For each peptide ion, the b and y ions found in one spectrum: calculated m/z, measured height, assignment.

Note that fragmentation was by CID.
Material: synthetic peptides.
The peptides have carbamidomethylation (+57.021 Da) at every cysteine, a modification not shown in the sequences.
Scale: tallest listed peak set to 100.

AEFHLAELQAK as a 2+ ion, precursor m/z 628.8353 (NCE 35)
201.087(3) (b2)|218.150(4) (y2)|330.190(1) (y6++)
346.208(3) (y3)|399.693(1) (b7++)|455.261(37) (y8++)
456.235(11) (b8++)|459.293(21) (y4)|485.214(21) (b4)
520.264(4) (b9++)|528.795(100) (y9++)|555.783(3) (b10++)
588.335(16) (y5)|593.317(7) (y10++)|598.298(49) (b5)
659.372(77) (y6)|669.336(15) (b6)|772.456(63) (y7)
798.378(19) (b7)|909.515(23) (y8)|911.462(11) (b8)
1039.521(13) (b9)|1056.584(9) (y9)|1110.558(11) (b10)

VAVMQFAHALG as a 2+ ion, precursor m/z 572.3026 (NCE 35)
171.113(1) (b2)|189.123(1) (y2)|260.160(1) (y3)
270.181(3) (b3)|372.195(1) (y7++)|397.219(8) (y4)
401.222(2) (b4)|437.716(5) (y8++)|442.726(8) (b8++)
468.257(5) (y5)|478.245(49) (b9++)|487.250(10) (y9++)
522.768(6) (y10++)|529.280(9) (b5)|534.787(100) (b10++)
615.325(7) (y6)|676.349(2) (b6)|743.383(6) (y7)
747.386(5) (b7)|874.424(9) (y8)|884.445(3) (b8)
955.482(31) (b9)|973.492(8) (y9)|1044.530(1) (y10)

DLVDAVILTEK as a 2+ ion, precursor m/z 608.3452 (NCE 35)
229.118(35) (b2)|276.155(6) (y2)|328.187(35) (b3)
377.203(79) (y3)|443.214(13) (b4)|444.755(4) (y8++)
490.287(46) (y4)|494.290(23) (y9++)|514.251(30) (b5)
603.371(13) (y5)|613.319(5) (b6)|702.440(38) (y6)
726.403(35) (b7)|773.477(24) (y7)|839.487(52) (b8)
888.504(100) (y8)|940.535(8) (b9)|987.572(61) (y9)
1069.578(3) (b10)

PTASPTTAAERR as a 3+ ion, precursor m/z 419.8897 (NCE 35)
166.114(5) (y2++)|175.119(1) (y1)|199.108(6) (b2)
331.220(3) (y2)|357.177(1) (b4)|451.246(11) (y8++)
494.762(15) (y9++)|530.281(100) (y10++)|542.275(1) (b11++)
580.805(45) (y11++)|927.442(2) (b10)

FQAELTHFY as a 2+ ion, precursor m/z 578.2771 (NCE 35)
182.081(5) (y1)|276.134(47) (b2)|284.132(3) (y4++)
329.150(7) (y2)|340.674(6) (y5++)|347.171(13) (b3)
414.206(3) (b7++)|466.208(11) (y3)|476.214(7) (b4)
487.740(17) (b8++)|504.743(5) (y8++)|567.256(18) (y4)
589.298(2) (b5)|680.340(15) (y5)|690.346(2) (b6)
809.383(19) (y6)|827.405(7) (b7)|880.420(100) (y7)
974.473(6) (b8)|1008.479(2) (y8)

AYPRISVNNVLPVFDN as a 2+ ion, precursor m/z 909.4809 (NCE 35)
395.156(6) (y3)|488.262(2) (b4)|494.225(1) (y4)
557.804(7) (b10++)|591.277(59) (y5)|601.346(4) (b5)
614.346(2) (b11++)|662.872(2) (b12++)|688.378(9) (b6)
704.361(30) (y6)|712.406(4) (b13++)|743.904(5) (y13++)
785.941(9) (b14++)|787.446(41) (b7)|792.431(40) (y14++)
803.430(6) (y7)|843.454(70) (b15++)|873.962(7) (y15++)
917.473(2) (y8)|1015.532(10) (b9)|1031.516(31) (y9)
1114.600(47) (b10)|1130.584(2) (y10)|1217.616(1) (y11)
1227.684(100) (b11)|1330.700(2) (y12)|1423.806(6) (b13)
1570.874(2) (b14)

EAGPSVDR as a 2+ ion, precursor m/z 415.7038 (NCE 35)
175.119(17) (y1)|201.087(22) (b2)|258.108(5) (b3)
287.153(27) (y5++)|290.146(100) (y2)|315.664(51) (y6++)
351.182(5) (y7++)|355.161(3) (b4)|389.214(27) (y3)
476.246(14) (y4)|541.262(2) (b6)|573.299(5) (y5)
630.321(19) (y6)|656.289(7) (b7)|701.358(3) (y7)

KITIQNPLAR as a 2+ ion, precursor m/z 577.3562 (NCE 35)
175.119(2) (y1)|242.186(7) (b2)|246.156(2) (y2)
343.234(3) (b3)|406.243(2) (y7++)|456.318(26) (b4)
513.309(6) (y9++)|570.336(24) (y5)|584.377(2) (b5)
698.420(43) (b6)|811.478(22) (y7)|908.556(3) (b8)
912.526(100) (y8)|979.594(6) (b9)|1025.610(38) (y9)

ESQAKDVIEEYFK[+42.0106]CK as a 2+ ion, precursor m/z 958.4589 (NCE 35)
307.143(14) (y2)|345.140(4) (b3)|379.688(2) (b7++)
416.178(7) (b4)|477.249(27) (y3)|544.273(5) (b5)
565.272(1) (b10++)|624.317(40) (y4)|629.313(2) (y9++)
646.804(1) (b11++)|659.299(15) (b6)|750.874(12) (y11++)
758.368(26) (b7)|786.392(20) (y12++)|787.381(55) (y5)
805.391(2) (b13++)|850.422(6) (y13++)|871.452(24) (b8)
885.406(6) (b14++)|893.938(49) (y14++)|916.423(52) (y6)
1000.495(12) (b9)|1045.466(97) (y7)|1129.537(15) (b10)
1158.550(92) (y8)|1257.618(50) (y9)|1292.600(13) (b11)
1372.645(100) (y10)|1439.669(11) (b12)|1500.740(20) (y11)
1571.777(11) (y12)|1609.774(11) (b13)|1769.805(3) (b14)

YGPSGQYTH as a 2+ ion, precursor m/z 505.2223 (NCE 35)
156.077(1) (y1)|221.092(3) (b2)|395.180(100) (y7++)
405.177(2) (b4)|420.188(4) (y3)|423.691(10) (y8++)
462.198(2) (b5)|548.246(2) (y4)|605.268(10) (y5)
692.300(4) (y6)|789.353(9) (y7)|846.374(6) (y8)
854.368(2) (b8)